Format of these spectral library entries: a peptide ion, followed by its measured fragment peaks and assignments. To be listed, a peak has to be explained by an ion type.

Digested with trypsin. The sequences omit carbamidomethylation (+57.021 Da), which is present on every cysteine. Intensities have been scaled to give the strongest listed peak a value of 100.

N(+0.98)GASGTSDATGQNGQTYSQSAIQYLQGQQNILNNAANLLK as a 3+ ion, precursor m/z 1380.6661
- 292.13 | 4.1 "internal QY";
- 314.15 | 4.1 "internal QGQ";
- 373.28 | 12.7 "y3+";
- 405.21 | 13.5 "internal IQY";
- 471.18 | 8.0 "b6-H2O+";
- 487.32 | 30.9 "y4+";
- 533.27 | 4.1 "internal QYLQ";
- 558.22 | 4.1 "b7-H2O+";
- 558.36 | 24.2 "y5+";
- 629.40 | 19.1 "y6+";
- 691.25 | 6.7 "b8+";
- 743.44 | 28.9 "y7+";
- 744.28 | 8.3 "b9-H2O+";
- 762.29 | 10.2 "b9+";
- 845.33 | 11.6 "b10-H2O+";
- 846.32 | 4.0 "b10-NH3+";
- 857.49 | 66.8 "y8+";
- 863.34 | 15.3 "b10+";
- 902.34 | 4.7 "b11-H2O+";
- 953.55 | 6.3 "y9-NH3+";
- 970.57 | 97.4 "y9+";
- 1030.40 | 8.7 "b12-H2O+";
- 1048.42 | 8.0 "b12+";
- 1083.65 | 23.4 "y10+";
- 1162.47 | 4.4 "b13+";
- 1197.70 | 51.3 "y11+";
- 1308.74 | 6.3 "y12-NH3+";
- 1325.76 | 38.4 "y12+";
- 1329.53 | 4.1 "b15-H2O+";
- 1430.57 | 7.6 "b16-H2O+";
- 1436.78 | 3.8 "y13-NH3+";
- 1448.59 | 5.1 "b16+";
- 1453.81 | 7.3 "y13+";
- 1454.80 | 7.7 "y13+ M+1";
- 1493.81 | 8.9 "y14-NH3+";
- 1510.83 | 100.0 "y14+";
- 1593.64 | 11.2 "b17-H2O+";
- 1611.65 | 4.0 "b17+";
- 1612.64 | 5.1 "b17+ M+1";
- 1621.86 | 21.4 "y15-NH3+";
- 1638.89 | 32.2 "y15+";
- 1751.98 | 26.2 "y16+";
- 1898.01 | 4.0 "y17-NH3+";
- 2043.11 | 12.4 "y18+";
- 2044.09 | 6.0 "y18+ M+1";
- 2097.89 | 4.9 "b22+";
- 2389.03 | 3.9 "b24+"
Probability: 95%